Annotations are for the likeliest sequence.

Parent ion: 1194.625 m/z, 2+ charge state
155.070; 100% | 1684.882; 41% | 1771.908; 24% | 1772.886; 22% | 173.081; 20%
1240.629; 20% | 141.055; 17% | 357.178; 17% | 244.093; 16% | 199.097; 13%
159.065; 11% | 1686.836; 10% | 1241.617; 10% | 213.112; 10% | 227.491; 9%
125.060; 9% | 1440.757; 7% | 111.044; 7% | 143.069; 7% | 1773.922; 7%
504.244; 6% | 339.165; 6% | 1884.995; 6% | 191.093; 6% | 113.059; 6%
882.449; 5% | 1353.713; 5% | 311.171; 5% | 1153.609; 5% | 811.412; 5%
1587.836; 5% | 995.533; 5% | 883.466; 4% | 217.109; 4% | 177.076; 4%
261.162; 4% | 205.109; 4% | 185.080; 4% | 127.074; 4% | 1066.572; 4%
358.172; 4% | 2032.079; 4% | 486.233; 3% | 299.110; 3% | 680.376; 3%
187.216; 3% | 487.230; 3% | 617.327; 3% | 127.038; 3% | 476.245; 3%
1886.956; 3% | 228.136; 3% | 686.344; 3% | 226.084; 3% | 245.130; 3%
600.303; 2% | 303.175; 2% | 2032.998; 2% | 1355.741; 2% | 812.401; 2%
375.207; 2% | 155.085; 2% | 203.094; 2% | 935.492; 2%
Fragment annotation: y3 (303.175) | y6 (680.376) | y7 (811.412) | y8 (882.449) | y9 (995.533) | y10 (1066.572) | y11 (1153.609) | y12 (1240.629) | y13 (1353.713) | y14 (1440.757) | y15 (1587.836) | y16 (1684.882) | y17 (1771.908) | y18 (1884.995) | y19 (2032.079) | b2 (244.093) | b3 (357.178) | b4 (504.244) | b5 (617.327) | b2-H2O (226.084) | b3-H2O (339.165) | b4-H2O (486.233) | b5-NH3 (600.303) | b6-H2O (686.344)
Proposed peptide: ENIFLSPFSISSALAMTYLGAR (confidence 90%)
Mods: none
Chemical formula: C109H170N26O32S
Monoisotopic mass: 2387.2195 Da
Share of listed intensity explained: 37%
Cleavages seen: 16 of 21
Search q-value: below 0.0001
Order not shown by the fragments: E1-N2, T17-L19, G20-R22

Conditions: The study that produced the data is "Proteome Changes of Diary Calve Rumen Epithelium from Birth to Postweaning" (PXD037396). The sample material stems from Bos taurus. Sample conditions: strain: Holstein; material: rumen epithelium. The sample was digested using trypsin. Peptides were fragmented with HCD and the spectra were recorded on Q Exactive HF.